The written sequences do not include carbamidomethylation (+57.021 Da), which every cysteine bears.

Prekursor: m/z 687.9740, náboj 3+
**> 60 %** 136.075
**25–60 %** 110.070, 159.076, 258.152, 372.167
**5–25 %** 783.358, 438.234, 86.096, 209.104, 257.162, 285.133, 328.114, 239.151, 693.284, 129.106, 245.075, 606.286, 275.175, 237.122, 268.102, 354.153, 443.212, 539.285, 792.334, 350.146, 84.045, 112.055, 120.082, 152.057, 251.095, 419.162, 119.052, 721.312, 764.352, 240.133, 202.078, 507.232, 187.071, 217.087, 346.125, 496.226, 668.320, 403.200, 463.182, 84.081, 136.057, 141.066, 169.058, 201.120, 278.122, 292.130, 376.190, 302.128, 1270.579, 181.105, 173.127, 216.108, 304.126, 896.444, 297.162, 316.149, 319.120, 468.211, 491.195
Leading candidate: DAYSFHASAESLDETYQK
Est. probability: 90%
Modifications: none
Calculated mass: 2060.8963 Da
Share of listed intensity explained: 46%
Bond coverage: 8 of 17
Protein: Proline--tRNA ligase (proS, O31755)
Location: 159-176
Observed mass: 2060.900 Da
Residues whose order the peaks leave open: D1-A2, Y3-A7, S8-S11, Q17-K18
Annotation: 136.075 = imm. Y; 110.070 = imm. H; 159.076 = a2; 372.167 = int(SFH); 783.358 = y6; 438.234 = y3; 86.096 = imm. L/I; 257.162 = y2-H2O; 328.114 = int(DET-H2O); 275.175 = y2; 539.285 = y4; 792.334 = b7; 84.045 = imm. E-H2O; 120.082 = imm. F; 419.162 = b4-H2O; 187.071 = b2; 346.125 = int(DET); 668.320 = y5; 84.081 = imm. K-NH3; 169.058 = b2-H2O; 1270.579 = y11; 896.444 = y7; 316.149 = int(SLD)

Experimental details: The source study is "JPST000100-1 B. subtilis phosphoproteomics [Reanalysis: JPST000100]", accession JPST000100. The material is from Bacillus subtilis. Conditions of this sample: extract: phosphopeptide enrichment. Enzyme used for proteolysis: trypsin. Instrument | TripleTOF 5600.